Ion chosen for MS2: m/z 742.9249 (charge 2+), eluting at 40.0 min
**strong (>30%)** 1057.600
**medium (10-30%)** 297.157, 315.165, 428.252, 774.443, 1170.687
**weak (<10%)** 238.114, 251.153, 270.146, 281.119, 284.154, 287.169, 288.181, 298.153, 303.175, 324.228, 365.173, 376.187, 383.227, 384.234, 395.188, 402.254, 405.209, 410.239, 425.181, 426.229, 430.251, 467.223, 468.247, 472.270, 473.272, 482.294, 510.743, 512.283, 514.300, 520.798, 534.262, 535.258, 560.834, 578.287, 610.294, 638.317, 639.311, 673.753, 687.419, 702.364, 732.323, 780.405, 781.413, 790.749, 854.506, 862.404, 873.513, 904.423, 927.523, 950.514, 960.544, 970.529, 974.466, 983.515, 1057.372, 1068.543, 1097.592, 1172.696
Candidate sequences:
1. NSILPSVSTLAVGAR - 0.99
PTMs: none; Explained intensity: 73%; Backbone bonds with an ion: 7 of 14; Precursor neutral mass: 1483.835 Da
Fragment ions:
287.169,a3
297.157,b3-18
303.175,y3
315.165,b3
324.228,internal-ILP
384.234,y4-18
410.239,b4-18
428.252,b4
472.270,y10-17^2
520.798,y11-17^2
687.419,y7
774.443,y8
781.413,b8-17
873.513,y9
960.544,y10
1057.600,y11
1170.687,y12

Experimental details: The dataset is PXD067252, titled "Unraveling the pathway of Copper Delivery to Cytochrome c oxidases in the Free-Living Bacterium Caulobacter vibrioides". Species: Caulobacter vibrioides NA1000. The sample: strain: NA1000; material: whole cells. Enzymatic digestion was performed using trypsin. These spectra were measured on timsTOF Pro.